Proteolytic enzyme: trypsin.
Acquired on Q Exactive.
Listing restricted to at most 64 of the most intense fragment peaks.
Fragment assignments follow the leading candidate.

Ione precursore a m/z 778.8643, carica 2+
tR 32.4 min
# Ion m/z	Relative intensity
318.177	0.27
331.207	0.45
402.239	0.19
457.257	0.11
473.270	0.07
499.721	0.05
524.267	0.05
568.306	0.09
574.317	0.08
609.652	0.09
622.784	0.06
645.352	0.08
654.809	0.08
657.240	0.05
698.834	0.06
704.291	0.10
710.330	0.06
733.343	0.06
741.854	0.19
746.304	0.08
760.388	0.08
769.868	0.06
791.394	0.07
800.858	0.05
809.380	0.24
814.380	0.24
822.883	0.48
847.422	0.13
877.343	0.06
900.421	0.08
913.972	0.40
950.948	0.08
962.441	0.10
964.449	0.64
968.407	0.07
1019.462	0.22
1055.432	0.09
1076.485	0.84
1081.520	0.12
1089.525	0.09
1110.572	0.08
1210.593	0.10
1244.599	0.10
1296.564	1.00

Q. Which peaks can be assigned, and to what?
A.
y4	402.239
y5	473.270
y6	574.317
y7	645.352
y8	760.388
y9	847.422
y10	962.441
y11	1019.462
y12	1076.485
y14	1296.564
b3	318.177
p-H2O²⁺	769.868

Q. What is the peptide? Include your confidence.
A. FLGYGGDSDATAAPSK (prob. 99%)

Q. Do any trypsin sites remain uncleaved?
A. Count: 0.

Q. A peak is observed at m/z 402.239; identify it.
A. The ion observed at m/z 402.239 is y4. It represents the last 4 residues (APSK), charge 1+.

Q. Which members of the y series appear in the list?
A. y4, y5, y6, y7, y8, y9, y10, y11, y12 and y14.